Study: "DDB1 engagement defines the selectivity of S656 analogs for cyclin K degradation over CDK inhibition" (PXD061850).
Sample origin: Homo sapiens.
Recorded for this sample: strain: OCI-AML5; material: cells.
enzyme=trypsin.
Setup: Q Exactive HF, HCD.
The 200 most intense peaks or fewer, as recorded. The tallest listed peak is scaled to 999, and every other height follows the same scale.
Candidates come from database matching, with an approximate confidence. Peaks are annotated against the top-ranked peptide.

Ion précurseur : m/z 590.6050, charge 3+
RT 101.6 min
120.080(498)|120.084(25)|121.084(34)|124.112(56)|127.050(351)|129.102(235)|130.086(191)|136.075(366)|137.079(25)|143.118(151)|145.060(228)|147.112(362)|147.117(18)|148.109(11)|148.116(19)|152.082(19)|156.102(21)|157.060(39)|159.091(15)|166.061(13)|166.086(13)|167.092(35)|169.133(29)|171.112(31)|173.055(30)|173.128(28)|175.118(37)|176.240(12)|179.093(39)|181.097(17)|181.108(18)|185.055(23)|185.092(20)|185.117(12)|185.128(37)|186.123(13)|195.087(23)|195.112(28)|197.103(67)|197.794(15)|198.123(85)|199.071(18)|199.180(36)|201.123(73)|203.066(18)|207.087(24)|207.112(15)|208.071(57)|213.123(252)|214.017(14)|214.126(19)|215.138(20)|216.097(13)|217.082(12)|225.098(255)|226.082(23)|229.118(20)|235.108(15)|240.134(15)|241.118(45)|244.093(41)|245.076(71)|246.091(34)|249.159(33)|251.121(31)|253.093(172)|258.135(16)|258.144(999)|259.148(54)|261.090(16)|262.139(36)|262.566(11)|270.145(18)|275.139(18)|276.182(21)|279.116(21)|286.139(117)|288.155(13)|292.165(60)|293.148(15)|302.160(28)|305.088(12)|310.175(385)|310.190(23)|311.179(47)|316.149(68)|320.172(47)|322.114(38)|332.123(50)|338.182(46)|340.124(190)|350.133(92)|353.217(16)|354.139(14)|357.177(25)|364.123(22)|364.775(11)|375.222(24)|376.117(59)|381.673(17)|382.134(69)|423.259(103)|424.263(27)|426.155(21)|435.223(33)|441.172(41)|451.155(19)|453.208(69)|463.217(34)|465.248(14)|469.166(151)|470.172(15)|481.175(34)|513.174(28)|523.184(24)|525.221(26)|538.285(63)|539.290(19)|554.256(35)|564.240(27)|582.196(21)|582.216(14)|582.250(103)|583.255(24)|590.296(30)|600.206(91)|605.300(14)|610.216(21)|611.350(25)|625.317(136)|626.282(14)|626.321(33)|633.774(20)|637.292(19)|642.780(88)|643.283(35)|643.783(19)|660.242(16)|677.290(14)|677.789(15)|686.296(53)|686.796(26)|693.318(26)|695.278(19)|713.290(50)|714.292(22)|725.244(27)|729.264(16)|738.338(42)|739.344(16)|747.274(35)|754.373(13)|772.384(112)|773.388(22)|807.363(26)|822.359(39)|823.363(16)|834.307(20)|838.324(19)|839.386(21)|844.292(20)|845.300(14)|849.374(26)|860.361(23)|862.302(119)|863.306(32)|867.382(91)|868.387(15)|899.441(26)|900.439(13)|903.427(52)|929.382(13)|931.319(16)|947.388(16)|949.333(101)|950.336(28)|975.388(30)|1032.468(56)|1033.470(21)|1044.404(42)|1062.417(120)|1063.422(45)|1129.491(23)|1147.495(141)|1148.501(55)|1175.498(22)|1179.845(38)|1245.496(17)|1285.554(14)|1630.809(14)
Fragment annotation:
a2: 258.144
F immonium: 120.080
y2: 310.175
Y immonium: 136.075
y1: 147.112
internal SH: 225.098
y1-H2O: 129.102
a1: 145.060
y1-NH3: 130.086
internal SHD: 340.124
internal HD: 253.093
internal SHDE: 469.166
y9: 1147.495
y5: 625.317
b2: 286.139
y6: 772.384
y3: 423.259
internal FSD: 350.133
b7: 867.382
y10^2+: 642.780
internal IS: 201.123
internal DE: 245.076
internal HDE: 382.134
internal ISHD: 453.208
internal SDI: 316.149
internal SH-CO: 197.103
y4: 538.285
y2-H2O: 292.165
internal DEM: 376.117
y8: 1032.468
y9 M+1: 1148.501
a2 M+1: 259.148
y11^2+: 686.296
y7: 903.427
internal FSD-H2O: 332.123
internal ISH-H2O: 320.172
y2 M+1: 311.179
internal ISH: 338.182
b6: 738.338
internal SHD-H2O: 322.114
y10^2+ M+1: 643.283
internal FSDI: 463.217
F immonium M+1: 121.084
internal MFSD: 481.175
y5 M+1: 626.321
internal MF-CO: 251.121
b1: 173.055
internal HDEM: 513.174
internal IS-CO: 173.128
b9-H2O^2+: 564.240
y3 M+1: 424.263
y11^2+ M+1: 686.796
b7-H2O: 849.374
Y immonium M+1: 137.079
internal SH-H2O: 207.087
internal DEMF: 523.184
internal SD-H2O: 185.055
y9-H2O: 1129.491
internal HDE-H2O: 364.123
y6 M+1: 773.388
internal MF: 279.116
y8 M+1: 1033.470
a7: 839.386
y10-H2O^2+: 633.774
internal DI: 229.118
y10^2+ M+2: 643.783
y4 M+1: 539.290
y1 M+1: 148.116
internal SD: 203.066
b6 M+1: 739.344
internal EM: 261.090
y11-NH3^2+: 677.789
internal SHDE M+1: 470.172
b7 M+1: 868.387
internal FS-CO: 207.112
y2-NH3: 293.148
internal FS: 235.108
b5-H2O: 605.300
y11-H2O^2+: 677.290
y6-H2O: 754.373
internal DE-CO: 217.082
Peptide candidates:
1. [Carbamidomethyl]-DLISHDEMFSDIYK | fairly high
PTMs: carbamidomethylation on the N-terminus; Chemical formula: C78H116N18O27S; Monoisotopic mass: 1768.7978 Da; Matched intensity: 65%; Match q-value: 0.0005; From protein: Translationally-controlled tumor protein (TPT1, P13693); Neutral mass: 1768.793 Da